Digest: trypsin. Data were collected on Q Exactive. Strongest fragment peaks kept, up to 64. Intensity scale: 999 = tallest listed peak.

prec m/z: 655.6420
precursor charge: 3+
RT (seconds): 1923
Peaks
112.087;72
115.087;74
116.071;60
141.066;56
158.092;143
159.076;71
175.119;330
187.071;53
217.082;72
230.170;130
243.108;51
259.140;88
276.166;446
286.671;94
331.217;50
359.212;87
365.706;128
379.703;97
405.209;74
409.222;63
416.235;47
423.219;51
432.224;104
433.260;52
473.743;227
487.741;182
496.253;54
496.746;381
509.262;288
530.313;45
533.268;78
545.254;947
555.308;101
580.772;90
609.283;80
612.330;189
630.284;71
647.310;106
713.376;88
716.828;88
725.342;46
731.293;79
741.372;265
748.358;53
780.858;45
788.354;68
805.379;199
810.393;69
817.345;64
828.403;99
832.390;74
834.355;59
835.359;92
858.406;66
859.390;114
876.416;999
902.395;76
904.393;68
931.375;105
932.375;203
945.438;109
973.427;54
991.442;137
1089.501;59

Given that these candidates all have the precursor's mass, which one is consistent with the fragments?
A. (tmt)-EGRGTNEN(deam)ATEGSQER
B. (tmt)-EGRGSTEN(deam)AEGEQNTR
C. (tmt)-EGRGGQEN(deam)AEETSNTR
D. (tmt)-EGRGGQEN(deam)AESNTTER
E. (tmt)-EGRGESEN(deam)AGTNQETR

E, (tmt)-EGRGESEN(deam)AGTNQETR.

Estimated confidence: confident, 99%
Peak annotations: y1 = 175.119 | y2 = 276.166 | y3 = 405.209 | y4 = 533.268 | y5 = 647.310 | y6 = 748.358 | y7 = 805.379 | y8 = 876.416 | y9 = 991.442 | b1 = 359.212 | b2 = 416.235 | b3++ = 286.671 | b5++ = 379.703 | b6++ = 423.219 | b7++ = 487.741 | b8 = 1089.501 | b8++ = 545.254 | b9++ = 580.772 | b10++ = 609.283 | b12++ = 716.828 | b13++ = 780.858 | y1-NH3 = 158.092 | y2-NH3 = 259.140 | y5-NH3 = 630.284 | y7-NH3 = 788.354 | y8-H2O = 858.406 | y8-NH3 = 859.390 | y9-H2O = 973.427 | b3-NH3 = 555.308 | b4-NH3 = 612.330 | b5-NH3 = 741.372 | b6-NH3 = 828.403 | a1 = 331.217 | GT-H2O internal = 141.066 | GT internal = 159.076 | GE internal = 187.071 | ES internal = 217.082 | NQ internal = 243.108 | imm. R-NH3 = 112.087 | tag ion = 230.170